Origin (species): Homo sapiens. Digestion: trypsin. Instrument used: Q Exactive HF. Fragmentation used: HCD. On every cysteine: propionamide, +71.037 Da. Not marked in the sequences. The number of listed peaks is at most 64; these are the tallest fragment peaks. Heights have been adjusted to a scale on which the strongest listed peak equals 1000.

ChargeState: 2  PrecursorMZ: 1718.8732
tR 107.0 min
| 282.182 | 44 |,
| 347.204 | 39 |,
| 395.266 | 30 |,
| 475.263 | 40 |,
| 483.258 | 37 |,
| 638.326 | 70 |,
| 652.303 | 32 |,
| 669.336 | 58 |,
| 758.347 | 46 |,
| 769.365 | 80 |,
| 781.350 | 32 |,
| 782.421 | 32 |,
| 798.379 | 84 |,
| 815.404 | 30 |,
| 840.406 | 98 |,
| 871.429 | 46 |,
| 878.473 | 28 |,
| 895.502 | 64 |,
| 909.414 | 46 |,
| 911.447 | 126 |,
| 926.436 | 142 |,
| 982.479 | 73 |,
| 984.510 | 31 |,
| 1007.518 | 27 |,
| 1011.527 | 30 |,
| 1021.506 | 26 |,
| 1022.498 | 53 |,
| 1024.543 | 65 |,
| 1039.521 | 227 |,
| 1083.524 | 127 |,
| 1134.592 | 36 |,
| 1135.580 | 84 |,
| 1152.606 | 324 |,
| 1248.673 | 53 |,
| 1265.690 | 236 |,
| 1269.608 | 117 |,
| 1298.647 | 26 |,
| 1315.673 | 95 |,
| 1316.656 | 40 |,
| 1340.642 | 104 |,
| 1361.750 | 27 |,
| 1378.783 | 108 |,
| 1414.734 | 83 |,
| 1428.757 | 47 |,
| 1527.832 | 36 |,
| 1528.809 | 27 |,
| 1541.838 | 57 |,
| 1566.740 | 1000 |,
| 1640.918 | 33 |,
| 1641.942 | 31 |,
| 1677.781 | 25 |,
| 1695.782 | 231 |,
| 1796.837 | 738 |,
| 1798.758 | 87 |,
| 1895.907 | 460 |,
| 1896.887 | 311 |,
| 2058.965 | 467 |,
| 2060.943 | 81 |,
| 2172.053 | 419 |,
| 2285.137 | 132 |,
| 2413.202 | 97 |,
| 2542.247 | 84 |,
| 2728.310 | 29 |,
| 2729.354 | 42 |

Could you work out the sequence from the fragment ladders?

The precursor sits at m/z 1718.8732 with charge 2+, so the neutral mass is 3435.732 Da.

y ladder (C-terminus first), start = water + proton (19.018):
y? 347.204: +328.186 = a gap (residues unknown)
y? 475.263: +128.059 = Q
y? 638.326: +163.063 = Y
y? 769.365: +131.039 = M
y? 840.406: +71.041 = A
y? 911.447: +71.041 = A
y? 982.479: +71.032 = A
y? 1083.524: +101.045 = T
y? 1269.608: +186.084 = W
y? 1340.642: +71.034 = A
y? 1566.740: +226.098 = a gap (could be E + P, in either order)
y? 1695.782: +129.042 = E
y? 1796.837: +101.055 = T
y? 1895.907: +99.070 = V
y? 2058.965: +163.058 = Y
y? 2172.053: +113.088 = L/I
y? 2285.137: +113.084 = L/I
y? 2413.202: +128.065 = Q
y? 2542.247: +129.045 = E
y? 2728.310: +186.063 = W
What is left from the last y ion to MH+: 708.43 = a gap (residues unknown)

The b-ion series, read from the N-terminus, with a start of 1.007 (one proton):
b? 395.266: +394.259 = a gap (residues unknown)
b? 895.502: +500.236 = a gap (residues unknown)
b? 1024.543: +129.041 = E
b? 1152.606: +128.063 = Q
b? 1265.690: +113.084 = L/I
b? 1378.783: +113.093 = L/I
b? 1541.838: +163.055 = Y
b? 1640.918: +99.080 = V

b 395.266 plus y 2728.310 differs from the neutral mass plus two protons by 314.17 = a gap (could be K + W, in either order)

Together the steps give {394.259}{314.17}WEQLLYVTE{226.098}AWTAAAMYQ{328.186}, with each open stretch written as its mass. L = Leu or Ile.

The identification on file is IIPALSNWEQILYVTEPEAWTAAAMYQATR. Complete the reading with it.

394.259 = IIPA (calculated 394.258)
314.17 = LSN (calculated 314.159)
226.098 = PE (calculated 226.095)
328.186 = ATR (calculated 328.186)
Calculated mass 3435.717 Da; observed 3435.732 Da.

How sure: 0.99
Peaks accounted for:
282.182 → int IPA
347.204 → y(3)
395.266 → b(4)
475.263 → y(4)
483.258 → int PALSN
638.326 → y(5)
669.336 → int PALSNW
769.365 → y(6)
840.406 → y(7)
878.473 → b(8)-NH3
895.502 → b(8)
911.447 → y(8)
982.479 → y(9)
1007.518 → b(9)-NH3
1024.543 → b(9)
1083.524 → y(10)
1134.592 → b(10)-H2O
1135.580 → b(10)-NH3
1152.606 → b(10)
1248.673 → b(11)-NH3
1265.690 → b(11)
1269.608 → y(11)
1340.642 → y(12)
1361.750 → b(12)-NH3
1378.783 → b(12)
1541.838 → b(13)
1566.740 → y(14)
1640.918 → b(14)
1677.781 → y(15)-H2O
1695.782 → y(15)
1796.837 → y(16)
1895.907 → y(17)
2058.965 → y(18)
2172.053 → y(19)
2285.137 → y(20)
2413.202 → y(21)
2542.247 → y(22)
2728.310 → y(23)